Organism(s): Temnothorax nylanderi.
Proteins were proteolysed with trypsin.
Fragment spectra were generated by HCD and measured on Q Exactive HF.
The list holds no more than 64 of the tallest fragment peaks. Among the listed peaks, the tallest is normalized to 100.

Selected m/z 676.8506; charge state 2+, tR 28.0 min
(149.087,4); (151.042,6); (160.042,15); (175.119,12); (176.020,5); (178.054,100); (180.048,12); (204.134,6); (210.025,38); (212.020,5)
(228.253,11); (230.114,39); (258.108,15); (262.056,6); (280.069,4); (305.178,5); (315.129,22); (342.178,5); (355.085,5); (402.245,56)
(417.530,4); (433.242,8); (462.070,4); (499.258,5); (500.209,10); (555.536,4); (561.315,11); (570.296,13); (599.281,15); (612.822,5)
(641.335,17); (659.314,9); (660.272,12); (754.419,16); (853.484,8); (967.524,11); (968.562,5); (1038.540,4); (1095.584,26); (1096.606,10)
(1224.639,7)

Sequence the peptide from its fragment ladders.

Precursor: m/z 676.8506; charge: 2+; neutral mass: 1351.687 Da.

Stepping through the y ions from the C-terminus, beginning from water plus a proton (19.018):
y2 204.134: +185.116 = a gap that could be G + K
y3 305.178: +101.044 = T
y(n) 433.242: +128.064 = a gap that could be Q, or A + G
y(n) 570.296: +137.054 = H
y(n) 641.335: +71.039 = A
y(n) 754.419: +113.084 = L/I
y(n) 853.484: +99.065 = V
y(n) 967.524: +114.040 = N
y(n) 1095.584: +128.060 = a gap that could be Q, or A + G
y(n) 1224.639: +129.055 = E
The gap from the last y ion to the whole peptide (MH+) is 128.05, which corresponds to A with the terminal +57.02

The b ladder begins at 1.007 (a proton) and is read from the N-terminus:
b2 258.108: +257.101 = a gap that could be A + W, or C(+57.02) + P, or E + Q
b3 315.129: +57.021 = G
b5 500.209: +185.080 = a gap that could be A + N, or G + Q
b6 599.281: +99.072 = V

The complement of y 967.524 lies 71.05 from b 315.129: A

Together the steps give [Carbamidomethyl]-AEGANVLAH{128.064}T{185.116}, with each open stretch written as its mass. Leu and Ile weigh the same, so both are written L.

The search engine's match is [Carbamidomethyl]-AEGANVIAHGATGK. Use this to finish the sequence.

The gap of 128.064 is GA, calculated 128.059.
The gap of 185.116 is GK, calculated 185.116.
Its calculated mass is 1351.684 Da, and the precursor gives 1351.687.

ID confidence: probable
Labelled peaks: 204.134 is y2; 305.178 is y3; 433.242 is y5; 570.296 is y6; 641.335 is y7; 754.419 is y8; 853.484 is y9; 967.524 is y10; 1095.584 is y12; 1224.639 is y13; 612.822 is y13++; 258.108 is b2; 315.129 is b3; 500.209 is b5; 599.281 is b6; 230.114 is a2; 342.178 is internal GANV